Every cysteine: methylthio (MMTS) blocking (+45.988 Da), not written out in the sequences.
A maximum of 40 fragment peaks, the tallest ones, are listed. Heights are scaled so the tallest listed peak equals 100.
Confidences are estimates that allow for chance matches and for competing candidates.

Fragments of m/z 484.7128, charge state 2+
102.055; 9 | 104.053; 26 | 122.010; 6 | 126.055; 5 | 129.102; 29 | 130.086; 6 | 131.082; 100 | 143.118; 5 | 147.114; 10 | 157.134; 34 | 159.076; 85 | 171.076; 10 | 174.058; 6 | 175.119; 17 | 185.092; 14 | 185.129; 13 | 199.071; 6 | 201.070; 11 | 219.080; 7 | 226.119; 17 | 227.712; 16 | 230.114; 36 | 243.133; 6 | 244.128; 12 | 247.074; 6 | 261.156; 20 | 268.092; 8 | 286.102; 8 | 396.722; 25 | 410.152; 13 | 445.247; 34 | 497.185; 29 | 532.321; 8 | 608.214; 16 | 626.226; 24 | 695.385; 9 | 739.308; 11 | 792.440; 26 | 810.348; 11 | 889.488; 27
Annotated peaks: 147.11 [y1], 261.16 [y2], 410.15 [y3], 497.19 [y4], 626.23 [y5], 739.31 [y6], 810.35 [y7], 159.08 [b2], 230.11 [b3], 129.10 [y1-H2O], 130.09 [y1-NH3], 244.13 [y2-NH3], 608.21 [y5-H2O], 131.08 [a2], 157.13 [AI-CO internal], 185.13 [AI internal], 243.13 [IE internal], 102.06 [imm. E]
Sequence: SAAIESCNK, probability 99%
Theoretical neutral mass: 967.4103 Da
Mass error: +0.8 ppm
Bond coverage: 7 of 8
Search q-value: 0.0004
Protein match: Peptidyl-prolyl cis-trans isomerase FKBP4 (FKBP4, Q02790)
Protein positions: 336-344
Protein's organism: Homo sapiens
Measured neutral mass: 967.411 Da
Peptide ends: one end was not made by the enzyme

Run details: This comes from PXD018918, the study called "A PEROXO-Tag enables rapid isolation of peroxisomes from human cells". Source species: Homo sapiens. Experimental condition: strain: HEK293T; material: whole-cell lysate; extract: none (whole-cell digest); pool: Control-PEROXO and HA-PEROXO cells combined, high pH fractionated. Digestion protease: trypsin. MS/MS acquired on Q Exactive HF-X.